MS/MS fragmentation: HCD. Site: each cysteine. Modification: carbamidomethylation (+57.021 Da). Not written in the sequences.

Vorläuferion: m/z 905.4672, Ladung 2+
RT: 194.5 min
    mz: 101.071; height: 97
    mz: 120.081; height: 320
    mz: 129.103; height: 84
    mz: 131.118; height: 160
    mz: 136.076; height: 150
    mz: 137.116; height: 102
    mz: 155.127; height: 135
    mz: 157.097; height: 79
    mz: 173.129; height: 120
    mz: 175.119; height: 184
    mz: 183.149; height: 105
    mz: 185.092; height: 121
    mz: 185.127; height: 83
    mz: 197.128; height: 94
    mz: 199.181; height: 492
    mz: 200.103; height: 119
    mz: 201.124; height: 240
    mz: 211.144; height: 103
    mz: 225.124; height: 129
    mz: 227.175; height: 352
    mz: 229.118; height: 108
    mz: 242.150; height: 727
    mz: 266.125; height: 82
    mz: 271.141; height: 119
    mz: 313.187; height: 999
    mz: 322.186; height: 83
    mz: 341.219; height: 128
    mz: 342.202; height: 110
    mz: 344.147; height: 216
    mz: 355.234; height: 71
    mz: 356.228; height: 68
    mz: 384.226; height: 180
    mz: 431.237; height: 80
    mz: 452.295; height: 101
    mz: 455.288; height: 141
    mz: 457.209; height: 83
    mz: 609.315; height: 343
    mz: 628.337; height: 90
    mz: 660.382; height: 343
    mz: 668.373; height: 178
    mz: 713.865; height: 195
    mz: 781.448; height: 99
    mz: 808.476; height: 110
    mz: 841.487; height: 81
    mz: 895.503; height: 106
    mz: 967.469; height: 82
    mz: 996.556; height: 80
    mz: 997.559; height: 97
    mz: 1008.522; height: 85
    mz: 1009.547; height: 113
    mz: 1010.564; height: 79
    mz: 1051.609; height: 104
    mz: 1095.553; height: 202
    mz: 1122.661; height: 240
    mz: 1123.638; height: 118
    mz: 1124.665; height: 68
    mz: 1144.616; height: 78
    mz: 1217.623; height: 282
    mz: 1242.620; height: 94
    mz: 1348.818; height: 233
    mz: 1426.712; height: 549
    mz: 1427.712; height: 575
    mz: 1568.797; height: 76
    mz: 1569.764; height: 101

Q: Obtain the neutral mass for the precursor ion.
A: The neutral mass is 1808.920 Da, from (m/z − 1.00728) × 2.

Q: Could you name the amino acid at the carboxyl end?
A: Arginine (R)

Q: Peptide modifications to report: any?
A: No, none.

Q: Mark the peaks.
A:
* 175.12 = y1
* 322.19 = y2
* 660.38 = y5
* 1008.52 = y8
* 1095.55 = y9
* 1242.62 = y10
* 1426.71 = y12
* 713.87 = y12++
* 1568.80 = y14
* 242.15 = b2
* 313.19 = b3
* 384.23 = b4
* 225.12 = b2-NH3
* 356.23 = a4
* 271.14 = int(QAA)
* 101.07 = immonium Q
* 120.08 = immonium F
* 1427.71 = y12 iso1

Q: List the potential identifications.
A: IQAAPSFSNSFPQIFR, 0.99

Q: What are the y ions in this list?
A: y1, y2, y5, y8, y9, y10, y12 and y14.

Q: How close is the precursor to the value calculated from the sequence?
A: The deviation from the calculated m/z of 905.4678 is -0.6 ppm.

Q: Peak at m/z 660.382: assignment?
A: At m/z 660.382 the ion is y5, which denotes the last 5 residues (PQIFR), charge 1+.

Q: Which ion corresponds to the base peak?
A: The signal at m/z 313.187 is annotated b3: the first 3 residues (IQA), charge 1+.